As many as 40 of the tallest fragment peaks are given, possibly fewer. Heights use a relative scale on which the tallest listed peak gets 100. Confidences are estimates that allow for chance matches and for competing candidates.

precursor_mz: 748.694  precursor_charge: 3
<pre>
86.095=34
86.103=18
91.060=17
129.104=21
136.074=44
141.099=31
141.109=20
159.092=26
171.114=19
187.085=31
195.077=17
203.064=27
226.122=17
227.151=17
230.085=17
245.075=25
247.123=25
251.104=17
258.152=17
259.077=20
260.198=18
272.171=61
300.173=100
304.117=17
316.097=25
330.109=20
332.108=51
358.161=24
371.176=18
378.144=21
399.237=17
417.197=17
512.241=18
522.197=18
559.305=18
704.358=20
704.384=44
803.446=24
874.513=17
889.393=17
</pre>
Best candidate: LWVASTDYTGEM[Oxidation]AVSDEILK (0.90)
PTMs: oxidation on M12; Elemental formula: C99H154N22O35S; Intensity explained: 47%; From protein: Isoleucine--tRNA ligase (ileS, Q8XA49); Location: 627-646; Precursor neutral mass: 2243.060 Da
Assignments:
<pre>
86.095=34 Imm-L/I
86.103=18 ?
91.060=17 ?
129.104=21 y1-H2O+
136.074=44 Imm-Y
141.099=31 ?
141.109=20 ?
159.092=26 Imm-W
171.114=19 ?
187.085=31 ?
195.077=17 ?
203.064=27 ?
226.122=17 ?
227.151=17 ?
230.085=17 ?
245.075=25 ?
247.123=25 ?
251.104=17 ?
258.152=17 ?
259.077=20 ?
260.198=18 y2+
272.171=61 a2+
300.173=100 b2+
304.117=17 int. STD
316.097=25 ?
330.109=20 ?
332.108=51 int. SDE
358.161=24 int. DEI
371.176=18 ?
378.144=21 ?
399.237=17 b3+
417.197=17 ?
512.241=18 ?
522.197=18 ?
559.305=18 ?
704.358=20 ?
704.384=44 y6+
803.446=24 y7+
874.513=17 ?
889.393=17 ?
</pre>

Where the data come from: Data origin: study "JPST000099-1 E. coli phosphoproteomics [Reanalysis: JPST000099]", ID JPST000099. Species of origin: Escherichia coli. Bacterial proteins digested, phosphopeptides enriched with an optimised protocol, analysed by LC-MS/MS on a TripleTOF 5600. Conditions of this sample: extract: phosphopeptide enrichment. Proteins were digested with trypsin. Measured on TripleTOF 5600.